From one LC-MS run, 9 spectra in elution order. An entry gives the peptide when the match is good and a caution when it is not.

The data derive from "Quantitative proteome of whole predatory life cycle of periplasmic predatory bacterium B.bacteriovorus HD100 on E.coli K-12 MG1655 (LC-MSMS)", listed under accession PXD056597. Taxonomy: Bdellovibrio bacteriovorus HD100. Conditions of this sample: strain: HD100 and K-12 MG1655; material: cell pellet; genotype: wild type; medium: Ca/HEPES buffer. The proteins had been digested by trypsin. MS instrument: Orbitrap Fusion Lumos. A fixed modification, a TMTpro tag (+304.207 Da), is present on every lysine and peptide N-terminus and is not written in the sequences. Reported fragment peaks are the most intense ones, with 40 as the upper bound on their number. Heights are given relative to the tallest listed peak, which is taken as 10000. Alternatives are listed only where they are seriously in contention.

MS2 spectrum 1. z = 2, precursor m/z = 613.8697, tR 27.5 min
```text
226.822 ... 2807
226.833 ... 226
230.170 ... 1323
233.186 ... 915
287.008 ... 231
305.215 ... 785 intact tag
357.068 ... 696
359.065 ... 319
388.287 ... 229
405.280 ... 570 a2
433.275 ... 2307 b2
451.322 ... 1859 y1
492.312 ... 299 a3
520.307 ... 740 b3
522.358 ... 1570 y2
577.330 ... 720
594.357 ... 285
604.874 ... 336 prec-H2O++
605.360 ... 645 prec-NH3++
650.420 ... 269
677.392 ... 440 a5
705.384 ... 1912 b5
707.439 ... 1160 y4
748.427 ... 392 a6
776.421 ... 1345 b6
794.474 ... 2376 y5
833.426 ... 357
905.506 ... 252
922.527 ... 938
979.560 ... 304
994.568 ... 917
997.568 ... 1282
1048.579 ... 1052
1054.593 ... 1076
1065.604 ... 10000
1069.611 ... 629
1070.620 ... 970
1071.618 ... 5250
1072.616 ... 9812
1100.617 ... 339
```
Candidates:
1) AGSQGAK	about even
2) AGSGQAK	less likely
Two adjacent residues could be the other way round.

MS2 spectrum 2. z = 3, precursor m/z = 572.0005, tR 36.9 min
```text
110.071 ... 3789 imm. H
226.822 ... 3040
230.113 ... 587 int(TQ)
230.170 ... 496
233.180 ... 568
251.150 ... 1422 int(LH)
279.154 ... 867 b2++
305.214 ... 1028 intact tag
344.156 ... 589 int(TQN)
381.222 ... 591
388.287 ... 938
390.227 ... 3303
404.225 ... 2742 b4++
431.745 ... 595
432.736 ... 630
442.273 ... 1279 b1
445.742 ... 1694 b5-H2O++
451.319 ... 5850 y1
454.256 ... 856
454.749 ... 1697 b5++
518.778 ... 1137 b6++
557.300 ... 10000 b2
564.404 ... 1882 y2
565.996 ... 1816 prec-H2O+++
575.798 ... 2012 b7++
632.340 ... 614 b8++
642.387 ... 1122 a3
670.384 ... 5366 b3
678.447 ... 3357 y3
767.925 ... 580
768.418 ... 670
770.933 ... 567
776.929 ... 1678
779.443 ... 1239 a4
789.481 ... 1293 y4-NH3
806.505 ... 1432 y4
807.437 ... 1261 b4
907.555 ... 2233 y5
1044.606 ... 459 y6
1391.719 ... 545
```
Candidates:
1) HDLHTQNIK	almost certain

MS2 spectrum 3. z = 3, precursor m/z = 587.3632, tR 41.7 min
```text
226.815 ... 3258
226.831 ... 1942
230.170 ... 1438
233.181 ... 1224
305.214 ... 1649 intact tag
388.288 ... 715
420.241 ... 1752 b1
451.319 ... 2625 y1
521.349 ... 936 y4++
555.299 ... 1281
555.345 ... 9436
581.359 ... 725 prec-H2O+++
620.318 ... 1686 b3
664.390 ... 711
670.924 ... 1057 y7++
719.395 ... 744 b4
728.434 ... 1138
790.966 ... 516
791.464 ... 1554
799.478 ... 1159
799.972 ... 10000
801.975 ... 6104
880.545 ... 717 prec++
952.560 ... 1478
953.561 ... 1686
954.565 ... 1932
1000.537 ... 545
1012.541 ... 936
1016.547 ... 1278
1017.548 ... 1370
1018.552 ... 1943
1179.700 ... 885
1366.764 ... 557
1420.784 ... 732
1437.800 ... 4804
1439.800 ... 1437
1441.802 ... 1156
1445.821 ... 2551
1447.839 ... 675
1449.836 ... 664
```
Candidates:
1) DAEVGTKK	highly likely

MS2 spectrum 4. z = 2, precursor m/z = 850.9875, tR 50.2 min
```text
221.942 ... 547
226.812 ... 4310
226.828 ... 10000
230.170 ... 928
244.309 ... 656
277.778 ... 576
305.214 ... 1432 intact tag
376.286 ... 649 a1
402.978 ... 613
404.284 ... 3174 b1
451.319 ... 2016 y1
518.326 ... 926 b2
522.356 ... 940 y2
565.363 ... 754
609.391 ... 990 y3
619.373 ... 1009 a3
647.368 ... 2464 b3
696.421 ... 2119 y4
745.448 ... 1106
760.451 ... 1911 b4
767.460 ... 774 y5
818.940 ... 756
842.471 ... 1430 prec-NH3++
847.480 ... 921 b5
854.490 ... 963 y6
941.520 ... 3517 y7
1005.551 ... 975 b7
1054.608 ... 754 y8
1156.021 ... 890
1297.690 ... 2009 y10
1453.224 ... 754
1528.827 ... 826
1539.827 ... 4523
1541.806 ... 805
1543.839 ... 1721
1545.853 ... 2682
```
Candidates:
1) VNEISSASSAK	almost certain

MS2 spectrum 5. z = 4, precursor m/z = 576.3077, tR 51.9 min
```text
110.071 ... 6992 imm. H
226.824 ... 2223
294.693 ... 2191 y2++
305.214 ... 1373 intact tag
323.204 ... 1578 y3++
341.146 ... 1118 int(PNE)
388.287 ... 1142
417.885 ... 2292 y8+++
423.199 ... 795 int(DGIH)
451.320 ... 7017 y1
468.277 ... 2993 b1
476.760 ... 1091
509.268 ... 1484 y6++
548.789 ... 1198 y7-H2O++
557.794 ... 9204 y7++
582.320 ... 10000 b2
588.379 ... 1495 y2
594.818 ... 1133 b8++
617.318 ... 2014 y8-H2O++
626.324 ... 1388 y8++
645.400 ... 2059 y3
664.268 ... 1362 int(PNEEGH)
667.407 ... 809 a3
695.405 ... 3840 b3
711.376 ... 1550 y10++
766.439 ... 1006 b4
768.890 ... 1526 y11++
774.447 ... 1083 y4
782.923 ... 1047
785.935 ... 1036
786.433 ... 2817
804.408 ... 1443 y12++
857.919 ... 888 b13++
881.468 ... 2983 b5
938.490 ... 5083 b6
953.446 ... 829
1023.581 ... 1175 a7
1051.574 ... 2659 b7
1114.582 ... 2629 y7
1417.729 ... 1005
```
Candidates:
1) YNLADGIHPNEEGHK	almost certain

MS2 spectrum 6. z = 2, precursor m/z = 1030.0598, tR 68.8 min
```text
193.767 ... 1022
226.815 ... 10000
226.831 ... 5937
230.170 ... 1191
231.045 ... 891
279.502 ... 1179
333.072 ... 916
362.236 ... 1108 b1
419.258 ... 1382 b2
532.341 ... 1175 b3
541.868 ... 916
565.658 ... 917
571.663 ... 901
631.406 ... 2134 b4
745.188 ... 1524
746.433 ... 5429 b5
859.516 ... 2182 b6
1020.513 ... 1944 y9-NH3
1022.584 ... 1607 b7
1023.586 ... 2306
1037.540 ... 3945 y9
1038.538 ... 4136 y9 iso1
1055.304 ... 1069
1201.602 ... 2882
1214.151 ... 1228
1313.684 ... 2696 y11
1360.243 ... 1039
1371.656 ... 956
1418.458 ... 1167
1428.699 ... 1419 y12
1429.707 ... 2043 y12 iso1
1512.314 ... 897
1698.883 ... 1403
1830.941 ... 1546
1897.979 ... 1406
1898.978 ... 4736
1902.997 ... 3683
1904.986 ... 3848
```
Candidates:
1) GGIVDIYPPTENQPVR	highly likely

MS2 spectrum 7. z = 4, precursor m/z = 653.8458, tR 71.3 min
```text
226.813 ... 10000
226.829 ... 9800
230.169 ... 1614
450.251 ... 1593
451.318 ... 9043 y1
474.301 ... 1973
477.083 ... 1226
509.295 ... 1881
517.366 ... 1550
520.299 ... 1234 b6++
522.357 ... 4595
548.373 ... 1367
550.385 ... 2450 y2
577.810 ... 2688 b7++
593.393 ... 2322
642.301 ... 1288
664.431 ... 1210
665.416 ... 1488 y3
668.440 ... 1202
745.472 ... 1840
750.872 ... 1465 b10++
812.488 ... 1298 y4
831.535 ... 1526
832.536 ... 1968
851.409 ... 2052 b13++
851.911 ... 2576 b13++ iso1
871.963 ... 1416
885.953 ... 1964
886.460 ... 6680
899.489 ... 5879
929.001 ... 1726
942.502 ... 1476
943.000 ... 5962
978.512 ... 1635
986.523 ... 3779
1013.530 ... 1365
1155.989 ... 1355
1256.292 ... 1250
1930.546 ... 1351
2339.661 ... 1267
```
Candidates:
1) EQLNHIDMTNSGGVFDVK	highly likely

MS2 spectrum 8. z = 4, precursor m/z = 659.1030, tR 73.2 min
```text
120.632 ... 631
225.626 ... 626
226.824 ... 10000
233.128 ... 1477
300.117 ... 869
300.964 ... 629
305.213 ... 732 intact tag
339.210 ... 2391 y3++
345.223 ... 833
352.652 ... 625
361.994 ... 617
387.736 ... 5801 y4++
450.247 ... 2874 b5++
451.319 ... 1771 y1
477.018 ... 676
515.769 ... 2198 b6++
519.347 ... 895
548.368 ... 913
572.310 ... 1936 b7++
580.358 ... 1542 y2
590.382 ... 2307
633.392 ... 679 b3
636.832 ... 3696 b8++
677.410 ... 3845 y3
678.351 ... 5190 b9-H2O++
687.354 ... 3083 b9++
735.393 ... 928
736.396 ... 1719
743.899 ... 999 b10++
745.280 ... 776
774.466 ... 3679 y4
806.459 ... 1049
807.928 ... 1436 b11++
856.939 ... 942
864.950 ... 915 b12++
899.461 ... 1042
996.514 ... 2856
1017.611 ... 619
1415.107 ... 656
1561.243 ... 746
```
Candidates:
1) TVQEHMIETLQNMPPEK	almost certain
Likely also present: TIASETAPYYLDAVR, 3+, precursor 658.69. Ions: 345.223: y3, 519.347: b2, 590.382: b3, 736.396: y6, 806.459: b5, 899.461: y7, 996.514: y8

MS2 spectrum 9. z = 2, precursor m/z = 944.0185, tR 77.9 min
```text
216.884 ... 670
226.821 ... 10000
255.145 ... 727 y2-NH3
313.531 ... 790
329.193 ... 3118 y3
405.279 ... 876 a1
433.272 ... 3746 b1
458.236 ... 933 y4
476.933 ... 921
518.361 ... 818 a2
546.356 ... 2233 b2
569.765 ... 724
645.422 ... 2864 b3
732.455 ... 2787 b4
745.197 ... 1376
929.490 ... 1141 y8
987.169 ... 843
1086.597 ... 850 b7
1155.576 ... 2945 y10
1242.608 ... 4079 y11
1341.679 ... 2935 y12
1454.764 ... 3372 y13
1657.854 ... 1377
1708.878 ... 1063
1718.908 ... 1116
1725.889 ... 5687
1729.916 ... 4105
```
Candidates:
1) QIVSPEQVLMEGPR	almost certain